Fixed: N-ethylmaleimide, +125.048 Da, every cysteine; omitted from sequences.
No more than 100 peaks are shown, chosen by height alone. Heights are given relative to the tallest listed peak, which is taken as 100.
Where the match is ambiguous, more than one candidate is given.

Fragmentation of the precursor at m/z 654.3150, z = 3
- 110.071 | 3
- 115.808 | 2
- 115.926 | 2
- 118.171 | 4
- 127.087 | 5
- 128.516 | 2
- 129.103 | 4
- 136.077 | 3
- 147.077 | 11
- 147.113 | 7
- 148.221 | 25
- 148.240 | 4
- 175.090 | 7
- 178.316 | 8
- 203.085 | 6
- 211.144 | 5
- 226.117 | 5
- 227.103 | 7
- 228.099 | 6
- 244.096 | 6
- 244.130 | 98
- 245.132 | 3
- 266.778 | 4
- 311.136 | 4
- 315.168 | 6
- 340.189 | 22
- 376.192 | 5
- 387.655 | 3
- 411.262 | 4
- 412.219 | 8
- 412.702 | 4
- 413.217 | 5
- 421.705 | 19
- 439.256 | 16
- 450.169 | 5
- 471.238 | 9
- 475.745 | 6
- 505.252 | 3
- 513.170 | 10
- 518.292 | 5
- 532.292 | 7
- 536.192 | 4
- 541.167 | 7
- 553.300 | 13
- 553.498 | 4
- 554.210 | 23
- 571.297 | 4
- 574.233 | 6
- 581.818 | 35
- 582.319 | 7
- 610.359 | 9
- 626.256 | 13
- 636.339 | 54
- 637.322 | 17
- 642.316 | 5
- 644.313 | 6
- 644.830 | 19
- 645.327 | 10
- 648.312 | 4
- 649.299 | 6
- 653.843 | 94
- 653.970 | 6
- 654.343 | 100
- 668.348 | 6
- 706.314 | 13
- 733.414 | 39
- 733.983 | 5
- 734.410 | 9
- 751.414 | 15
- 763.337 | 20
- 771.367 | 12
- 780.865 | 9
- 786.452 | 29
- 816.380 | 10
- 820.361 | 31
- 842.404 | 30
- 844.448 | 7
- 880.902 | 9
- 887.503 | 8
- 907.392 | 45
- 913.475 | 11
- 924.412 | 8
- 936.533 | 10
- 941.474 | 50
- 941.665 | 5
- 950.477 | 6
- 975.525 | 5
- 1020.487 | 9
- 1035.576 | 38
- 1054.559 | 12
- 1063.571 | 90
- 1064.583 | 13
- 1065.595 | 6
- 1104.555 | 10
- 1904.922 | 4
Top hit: VRQEEEAVLSGGGGSEGSGR 99%
Molecular formula: C77H129N27O33
Calculated mass: 1959.9246 Da
Precursor error: -0.7 ppm
Intensity explained: 21%
Cleavages seen: 10 of 19
Residues the ladder does not order: V1-E5, G14-E16, G17-R20
Interpreted peaks:
- y4, 376.192
- y7, 649.299
- y8, 706.314
- y9, 763.337
- y10, 820.361
- y11, 907.392
- y12, 1020.487
- b5, 642.316
- b6, 771.367
- b7, 842.404
- b7^2+, 421.705
- b8, 941.474
- b8^2+, 471.238
- b9, 1054.559
- b10^2+, 571.297
- b7-H2O^2+, 412.702
- a8, 913.475
- prec-H2O^3+, 648.312
- int LSGG, 315.168

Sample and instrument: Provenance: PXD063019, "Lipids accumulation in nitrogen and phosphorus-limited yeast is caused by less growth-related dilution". Species listed for the study: Yarrowia lipolytica and Rhodotorula toruloides. Sample details: strain: IFO0880; material: cells; method: label-free data-dependent acquisition, Orbitrap Fusion Lumos. Protein cleavage by trypsin. Fragmentation type: HCD.